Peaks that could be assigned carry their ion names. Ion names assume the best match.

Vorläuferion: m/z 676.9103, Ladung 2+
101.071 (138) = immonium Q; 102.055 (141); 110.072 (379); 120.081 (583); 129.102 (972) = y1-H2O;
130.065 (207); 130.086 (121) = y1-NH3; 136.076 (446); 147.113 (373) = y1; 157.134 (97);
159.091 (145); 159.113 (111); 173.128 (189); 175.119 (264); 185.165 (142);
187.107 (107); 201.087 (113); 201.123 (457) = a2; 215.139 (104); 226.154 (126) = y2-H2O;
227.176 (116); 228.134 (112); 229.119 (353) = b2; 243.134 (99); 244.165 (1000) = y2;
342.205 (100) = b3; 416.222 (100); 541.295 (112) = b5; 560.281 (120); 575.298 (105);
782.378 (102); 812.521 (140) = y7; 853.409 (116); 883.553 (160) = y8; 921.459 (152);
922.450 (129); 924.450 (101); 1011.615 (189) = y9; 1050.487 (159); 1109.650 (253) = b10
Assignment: DLIQALLVKDPK
Posterior probability: 99%
Mods: none | Calculated monoisotopic mass: 1351.8075 Da | Intensity explained: 50% | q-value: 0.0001 | Observed mass: 1351.806 Da

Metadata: Sample origin: Arabidopsis thaliana. Protease: trypsin. Data acquired on Q Exactive Plus.